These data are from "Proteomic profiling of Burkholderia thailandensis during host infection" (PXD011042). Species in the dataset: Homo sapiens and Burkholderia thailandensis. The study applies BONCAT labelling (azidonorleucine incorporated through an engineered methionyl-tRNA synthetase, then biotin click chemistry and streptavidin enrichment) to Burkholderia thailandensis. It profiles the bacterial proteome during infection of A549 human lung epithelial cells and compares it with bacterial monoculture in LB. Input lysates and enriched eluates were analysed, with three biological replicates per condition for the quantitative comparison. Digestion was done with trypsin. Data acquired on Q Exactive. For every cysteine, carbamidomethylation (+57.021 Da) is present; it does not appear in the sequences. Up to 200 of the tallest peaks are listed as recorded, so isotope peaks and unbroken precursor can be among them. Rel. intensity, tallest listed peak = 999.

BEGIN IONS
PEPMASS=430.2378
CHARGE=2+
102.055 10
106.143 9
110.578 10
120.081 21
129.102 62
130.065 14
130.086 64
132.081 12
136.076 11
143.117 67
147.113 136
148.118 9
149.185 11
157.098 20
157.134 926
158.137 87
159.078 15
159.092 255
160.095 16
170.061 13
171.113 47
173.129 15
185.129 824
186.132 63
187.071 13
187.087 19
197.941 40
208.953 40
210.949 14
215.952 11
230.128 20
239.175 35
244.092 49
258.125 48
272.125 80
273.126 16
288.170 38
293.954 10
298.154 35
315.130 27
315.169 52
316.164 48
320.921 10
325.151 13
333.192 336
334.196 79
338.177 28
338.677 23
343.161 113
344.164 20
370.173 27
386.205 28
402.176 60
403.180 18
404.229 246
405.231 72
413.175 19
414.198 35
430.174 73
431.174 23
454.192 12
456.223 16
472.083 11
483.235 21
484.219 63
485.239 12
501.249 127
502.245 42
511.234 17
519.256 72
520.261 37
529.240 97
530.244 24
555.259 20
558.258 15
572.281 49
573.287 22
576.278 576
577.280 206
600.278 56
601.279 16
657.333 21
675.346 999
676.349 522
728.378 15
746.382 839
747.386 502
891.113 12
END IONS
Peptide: IAVGDAWK [99%]
Modified residues: none
Elemental formula: C40H62N10O11
Calculated mass: 858.4600 Da
Precursor mass error: +1.3 ppm
Explained intensity: 87%
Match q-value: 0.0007
Source protein: Toluene tolerance, Ttg2 family protein (C7S16_5588, A0AAW9CRC5)
Species: Burkholderia thailandensis
Precursor neutral mass: 858.461 Da
Order taken from the database: none
Peak assignments: {"147.11": "y_1", "333.19": "y_2", "404.23": "y_3", "519.26": "y_4", "576.28": "y_5", "675.35": "y_6", "338.18": "y_6++", "746.38": "y_7", "185.13": "b_2", "129.10": "y_1-H2O", "130.09": "y_1-NH3", "316.16": "y_2-NH3", "501.25": "y_4-H2O", "657.33": "y_6-H2O", "728.38": "y_7-H2O", "157.13": "a_2", "143.12": "internal-AV-CO", "157.10": "internal-VG", "159.08": "internal-DA-CO", "171.11": "internal-AV", "187.07": "internal-DA", "230.13": "internal-AW-CO", "244.09": "internal-GDA", "258.13": "internal-AW", "272.13": "internal-VGD", "343.16": "internal-AVGD", "430.17": "internal-GDAW", "159.09": "imm. W", "148.12": "y_1 isotope", "158.14": "a_2 isotope", "160.10": "imm. W isotope", "186.13": "b_2 isotope", "273.13": "internal-VGD isotope", "334.20": "y_2 isotope", "338.68": "y_6++ isotope", "344.16": "internal-AVGD isotope", "405.23": "y_3 isotope", "431.17": "internal-GDAW isotope", "520.26": "y_4 isotope", "577.28": "y_5 isotope", "676.35": "y_6 isotope", "747.39": "y_7 isotope"}